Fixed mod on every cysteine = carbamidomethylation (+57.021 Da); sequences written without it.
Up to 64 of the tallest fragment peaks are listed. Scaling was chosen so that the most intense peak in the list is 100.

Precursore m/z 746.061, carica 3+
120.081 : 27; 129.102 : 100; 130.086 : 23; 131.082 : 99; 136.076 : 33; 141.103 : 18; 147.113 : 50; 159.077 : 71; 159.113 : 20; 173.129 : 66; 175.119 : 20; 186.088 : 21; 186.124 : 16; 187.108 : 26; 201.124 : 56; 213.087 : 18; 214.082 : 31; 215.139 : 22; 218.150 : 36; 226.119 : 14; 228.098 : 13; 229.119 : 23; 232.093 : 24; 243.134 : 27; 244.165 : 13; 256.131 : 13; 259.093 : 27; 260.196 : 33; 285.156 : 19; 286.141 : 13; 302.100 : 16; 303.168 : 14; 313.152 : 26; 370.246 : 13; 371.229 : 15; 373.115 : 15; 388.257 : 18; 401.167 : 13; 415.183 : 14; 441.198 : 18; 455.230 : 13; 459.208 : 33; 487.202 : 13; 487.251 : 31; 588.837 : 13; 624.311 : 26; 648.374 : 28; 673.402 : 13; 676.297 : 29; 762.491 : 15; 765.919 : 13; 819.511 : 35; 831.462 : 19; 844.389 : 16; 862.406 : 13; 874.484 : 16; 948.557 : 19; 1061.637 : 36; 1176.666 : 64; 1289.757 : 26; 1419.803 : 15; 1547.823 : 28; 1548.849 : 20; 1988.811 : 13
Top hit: SASGSVSIEEIDLEGKFVQLK
Probability: 0.99
Competing matches: n/a
Modified residues: none; Elemental formula: C98H162N24O35; Monoisotopic mass: 2235.1634 Da; Explained intensity: 50%; Bond coverage: 13 of 20; Source protein: Lamin-B2 (LMNB2, Q03252); Location: 469-489; Precursor neutral mass: 2235.161 Da
Peak identities: 120.081 is immonium F, 129.102 is y1-H2O, 130.086 is y1-NH3, 131.082 is a2, 147.113 is y1, 159.077 is b2, 214.082 is internal SGS-H2O, 228.098 is b3-H2O, 232.093 is internal SGS, 244.165 is y4++, 260.196 is y2, 370.246 is y3-H2O, 371.229 is y3-NH3, 388.257 is y3, 415.183 is internal DLEG, 459.208 is internal SIEE, 487.202 is internal EEID, 588.837 is y10++, 762.491 is y6, 819.511 is y7, 874.484 is y15++, 948.557 is y8, 1061.637 is y9, 1176.666 is y10, 1289.757 is y11, 1547.823 is y13

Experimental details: The sample is from Homo sapiens. Sample details: clinical group: histologically normal; time: fetal; material: liver; extract: basic reversed-phase peptide fractionation; method: basic reversed-phase fractionation, LTQ Orbitrap Elite; fraction: 11. Fragmented by HCD.